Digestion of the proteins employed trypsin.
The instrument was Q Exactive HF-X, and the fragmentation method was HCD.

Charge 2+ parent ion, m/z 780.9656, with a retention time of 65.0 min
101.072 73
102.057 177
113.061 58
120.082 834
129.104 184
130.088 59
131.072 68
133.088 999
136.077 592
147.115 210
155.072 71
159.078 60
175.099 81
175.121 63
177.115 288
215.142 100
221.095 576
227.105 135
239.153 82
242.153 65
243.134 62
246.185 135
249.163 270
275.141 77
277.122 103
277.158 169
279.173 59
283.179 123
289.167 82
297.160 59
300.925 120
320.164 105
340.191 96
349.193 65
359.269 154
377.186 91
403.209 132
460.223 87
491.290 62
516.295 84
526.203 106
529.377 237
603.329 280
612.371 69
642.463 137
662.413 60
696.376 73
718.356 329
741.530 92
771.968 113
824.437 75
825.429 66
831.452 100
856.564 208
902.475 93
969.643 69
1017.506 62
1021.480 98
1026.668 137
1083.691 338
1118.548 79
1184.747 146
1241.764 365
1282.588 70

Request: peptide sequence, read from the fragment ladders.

The precursor appears at m/z 780.9656 with charge 2+; its neutral mass is 1559.917 Da.

y series (read from the C-terminus; start 19.018, water plus a proton):
y1 147.115: +128.097 = K
y2 246.185: +99.070 = V
y3 359.269: +113.084 = L/I
y5 529.377: +170.108 = a gap that may be A + V, or G + L/I (this step gives no order)
y6 642.463: +113.086 = L/I
y7 741.530: +99.067 = V
y8 856.564: +115.034 = D
y9 969.643: +113.079 = L/I
y10 1026.668: +57.025 = G
y11 1083.691: +57.023 = G
y12 1184.747: +101.056 = T
y13 1241.764: +57.017 = G
Subtracting the last y ion from MH+: 319.16 = a gap that may be R + Y (this step gives no order)

b series | from N-terminus | start H+ (1.007):
b2 221.095: +220.088 = a gap that may be G + Y (this step gives no order)
b3 320.164: +99.069 = V
b4 377.186: +57.022 = G

Combined: [220.088]VGTGGLDVL[170.108]LVK. These steps give only the mass of each gap. Mass does not tell L from I, so L stands for either.

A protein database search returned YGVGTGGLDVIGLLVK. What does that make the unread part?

The gap of 220.088 is YG, calculated 220.085.
The gap of 170.108 is GL, calculated 170.106.
Its calculated mass is 1559.892 Da, and the precursor gives 1559.917.

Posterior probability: 99%
Marked peaks: 136.077 immonium Y, 221.095 b(2), 1241.764 y(13), 1083.691 y(11), 529.377 y(5), 147.115 y(1), 856.564 y(8), 129.104 y(1)-H2O, 359.269 y(3), 1184.747 y(12), 1026.668 y(10), 642.463 y(6), 246.185 y(2), 771.968 p-H2O++, 320.164 b(3), 741.530 y(7), 377.186 b(4), 460.223 b(5)-H2O, 612.371 y(13)-H2O++, 969.643 y(9), 349.193 a(4), 662.413 y(14)-NH3++, 130.088 y(1)-NH3